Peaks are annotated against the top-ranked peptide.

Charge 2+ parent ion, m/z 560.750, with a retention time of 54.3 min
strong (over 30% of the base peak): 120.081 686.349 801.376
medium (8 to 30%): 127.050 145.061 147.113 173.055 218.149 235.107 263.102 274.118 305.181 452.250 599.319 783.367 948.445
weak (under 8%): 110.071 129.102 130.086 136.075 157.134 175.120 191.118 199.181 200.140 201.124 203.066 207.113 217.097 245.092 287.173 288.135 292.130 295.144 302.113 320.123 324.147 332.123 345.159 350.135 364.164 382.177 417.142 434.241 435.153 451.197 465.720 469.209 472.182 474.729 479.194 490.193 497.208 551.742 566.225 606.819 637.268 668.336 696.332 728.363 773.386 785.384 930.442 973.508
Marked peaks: 147.113: y1 +K, 218.149: y2 +A, 305.181: y3 +S, 452.250: y4 +F, 599.319: y5 +F, 686.349: y6 +S, 801.376: y7 +D, 948.445: y8 +F, 474.729: y8^2, 173.055: b2 +GD, 320.123: b3 +F, 435.153: b4 +D, 129.102: y1-18, 130.086: y1-17, 200.140: y2-18, 201.124: y2-17, 287.173: y3-18, 434.241: y4-18, 668.336: y6-18, 783.367: y7-18, 930.442: y8-18, 465.720: y8-18^2, 302.113: b3-18, 417.142: b4-18, 145.061: a2, 292.130: a3, 551.742: parent-18^2, 203.066: internal-DS, 207.113: internal-SF-28, 217.097: internal-SF-18, 235.107: internal-SF, 263.102: internal-DF, 295.144: internal-FF, 332.123: internal-FDS-18, 350.135: internal-FDS, 364.164: internal-SFF-18, 382.177: internal-SFF, 469.209: internal-SFFS, 120.081: imm F
Top hit: GDFDSFFSAK
Match probability: 99%
Bonds covered: 8 of 9
Species: Homo sapiens
Neutral mass: 1119.485 Da

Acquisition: Organism: Homo sapiens. Dissociation method: HCD.